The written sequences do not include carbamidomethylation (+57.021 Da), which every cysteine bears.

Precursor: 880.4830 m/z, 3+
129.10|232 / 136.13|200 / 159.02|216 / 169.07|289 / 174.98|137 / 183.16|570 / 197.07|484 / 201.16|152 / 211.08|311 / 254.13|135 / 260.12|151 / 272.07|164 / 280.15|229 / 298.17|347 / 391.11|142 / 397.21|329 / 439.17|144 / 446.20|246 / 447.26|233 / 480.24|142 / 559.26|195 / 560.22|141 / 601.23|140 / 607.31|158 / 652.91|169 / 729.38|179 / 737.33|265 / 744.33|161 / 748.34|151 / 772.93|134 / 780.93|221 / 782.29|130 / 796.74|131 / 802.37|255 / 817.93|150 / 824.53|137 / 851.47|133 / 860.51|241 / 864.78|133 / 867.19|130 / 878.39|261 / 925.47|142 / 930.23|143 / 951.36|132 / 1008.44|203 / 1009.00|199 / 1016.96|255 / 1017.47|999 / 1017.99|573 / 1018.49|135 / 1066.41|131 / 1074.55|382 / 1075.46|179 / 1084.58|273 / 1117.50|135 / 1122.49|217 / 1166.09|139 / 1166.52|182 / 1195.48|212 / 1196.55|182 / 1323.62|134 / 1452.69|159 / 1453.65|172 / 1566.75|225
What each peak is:
260.12 → y2+
446.20 → y3+
559.26 → y4+
280.15 → y4++
951.36 → y7+
1066.41 → y8+
1195.48 → y9+
1323.62 → y10+
1452.69 → y11+
925.47 → y15++
1017.47 → y17++
1122.49 → y19++
748.34 → y19+++
1166.09 → y20++
197.07 → b2+
397.21 → b4+
607.31 → b6+
878.39 → b9+
1074.55 → b11+
129.10 → y1-H2O+
860.51 → b9-H2O+
169.07 → a2+
136.13 → immonium Y
159.02 → immonium W
1075.46 → b11+ M+1
1196.55 → y9+ M+1
1453.65 → y11+ M+1
Plausible peptides:
  VPISPLPSSPVIEKEDTYQLWLK: 99%
Mods: none
Elemental formula: C124H195N27O36
Precursor mass error: +0.5 ppm
Backbone bonds with an ion: 15 of 22
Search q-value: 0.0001
Source protein: Glycosyl transferase, family 2 (Tery_2707, Q111C8)
Protein's organism: Trichodesmium erythraeum

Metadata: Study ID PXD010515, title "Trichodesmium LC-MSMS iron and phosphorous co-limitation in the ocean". Sampled organism(s): Trichodesmium erythraeum IMS101. Sample details: strain: IMS101. Proteins were digested with trypsin. Measurements were performed with Orbitrap Fusion as the instrument. Expect fragment mass errors of up to 0.5 m/z.